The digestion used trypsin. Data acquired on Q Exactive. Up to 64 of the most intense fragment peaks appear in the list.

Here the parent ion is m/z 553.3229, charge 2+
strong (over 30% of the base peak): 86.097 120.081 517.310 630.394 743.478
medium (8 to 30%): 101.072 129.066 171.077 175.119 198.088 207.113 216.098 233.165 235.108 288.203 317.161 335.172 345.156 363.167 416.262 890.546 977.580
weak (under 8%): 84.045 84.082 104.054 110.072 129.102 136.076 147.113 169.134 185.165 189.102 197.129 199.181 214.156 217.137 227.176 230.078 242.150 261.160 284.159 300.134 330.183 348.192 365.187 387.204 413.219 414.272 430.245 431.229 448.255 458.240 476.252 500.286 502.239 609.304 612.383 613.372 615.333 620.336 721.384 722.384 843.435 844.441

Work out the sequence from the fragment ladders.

The neutral mass calculated from the precursor m/z 553.3229 and charge 2+ is 1104.631 Da.

In the y series, reading runs from the C-terminus and begins at water plus a proton (19.018):
y1 175.119: +156.101 = R
y2 288.203: +113.084 = L/I
y3 416.262: +128.059 = Q
y4 517.310: +101.048 = T
y5 630.394: +113.084 = L/I
y6 743.478: +113.084 = L/I
y7 890.546: +147.068 = F
y8 977.580: +87.034 = S
Last y ion to MH+: 128.06 = perhaps Q, or A + G (order unknown)

b series, read from the N-terminus, starting from a proton (1.007):
b ion 129.066: +128.059 = perhaps Q, or A + G (order unknown)
b ion 216.098: +87.032 = S
b ion 363.167: +147.069 = F
b ion 476.252: +113.085 = L/I

Sequence with mass gaps: [128.059 Da]SFLLTQLR. Mass does not tell L from I, so L stands for either.

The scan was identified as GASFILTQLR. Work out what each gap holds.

GA accounts for the 128.059 gap (calc. 128.059).
The whole peptide comes to 1104.629 Da, against 1104.631 measured.

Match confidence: very high
Peak assignments:
| m/z | ion |
|---|---|
| 84.045 | immonium Q-NH3 |
| 86.097 | immonium L/I |
| 101.072 | a2 |
| 120.081 | immonium F |
| 129.066 | b2 |
| 175.119 | y1 |
| 198.088 | b3-H2O |
| 199.181 | internal IL-CO |
| 207.113 | internal SF-CO |
| 214.156 | internal QL-CO |
| 216.098 | b3 |
| 227.176 | internal IL |
| 233.165 | internal FI-CO |
| 235.108 | internal SF |
| 242.150 | internal QL |
| 261.160 | internal FI |
| 288.203 | y2 |
| 330.183 | internal SFI-H2O |
| 335.172 | a4 |
| 345.156 | b4-H2O |
| 348.192 | internal SFI |
| 363.167 | b4 |
| 416.262 | y3 |
| 448.255 | a5 |
| 458.240 | b5-H2O |
| 476.252 | b5 |
| 500.286 | y4-NH3 |
| 517.310 | y4 |
| 612.383 | y5-H2O |
| 613.372 | y5-NH3 |
| 630.394 | y5 |
| 743.478 | y6 |
| 890.546 | y7 |
| 977.580 | y8 |